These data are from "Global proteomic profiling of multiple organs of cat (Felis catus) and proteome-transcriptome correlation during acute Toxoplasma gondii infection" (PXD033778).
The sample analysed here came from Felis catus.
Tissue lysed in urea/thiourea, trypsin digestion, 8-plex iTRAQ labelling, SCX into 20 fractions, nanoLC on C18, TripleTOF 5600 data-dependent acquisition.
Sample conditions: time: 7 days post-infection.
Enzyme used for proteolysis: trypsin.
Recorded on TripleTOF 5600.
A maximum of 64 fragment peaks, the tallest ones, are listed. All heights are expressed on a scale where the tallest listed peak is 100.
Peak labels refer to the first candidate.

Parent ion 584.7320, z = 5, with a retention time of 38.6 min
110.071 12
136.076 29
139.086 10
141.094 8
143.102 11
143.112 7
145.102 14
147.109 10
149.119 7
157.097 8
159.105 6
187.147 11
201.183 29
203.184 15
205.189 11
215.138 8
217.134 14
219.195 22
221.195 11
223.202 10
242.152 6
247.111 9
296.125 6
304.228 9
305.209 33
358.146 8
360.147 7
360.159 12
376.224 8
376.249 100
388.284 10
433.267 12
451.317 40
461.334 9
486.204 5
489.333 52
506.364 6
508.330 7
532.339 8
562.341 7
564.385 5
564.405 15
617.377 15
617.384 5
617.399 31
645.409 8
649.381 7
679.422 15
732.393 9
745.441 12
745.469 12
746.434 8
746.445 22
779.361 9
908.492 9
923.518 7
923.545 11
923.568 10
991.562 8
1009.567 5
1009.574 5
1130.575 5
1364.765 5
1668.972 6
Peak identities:
* 451.32 = y(1)
* 564.41 = y(2)
* 679.42 = y(3)
* 923.55 = y(5)
* 1668.97 = y(9)
* 376.25 = b(1)
* 489.33 = b(2)
* 617.40 = b(3)
* 745.44 = b(4)
* 1009.57 = b(6)
* 991.56 = b(6)-H2O
* 461.33 = a(2)
* 649.38 = internal SEK[+304.2054]
* 746.43 = internal PSEK[+304.2054]
* 136.08 = Imm-Y
* 305.21 = whole tag
Possible peptides: {"[+304.2054]-ALQQYTLEPSEK[+304.2054]PFDLK[+304.2054]": "confident, 99%"}
Mods: an iTRAQ 8-plex tag on the N-terminus, an iTRAQ 8-plex tag on K12 and an iTRAQ 8-plex tag on K17
Precursor mass error: -9.8 ppm
Intensity explained: 45%
Observed mass: 2918.624 Da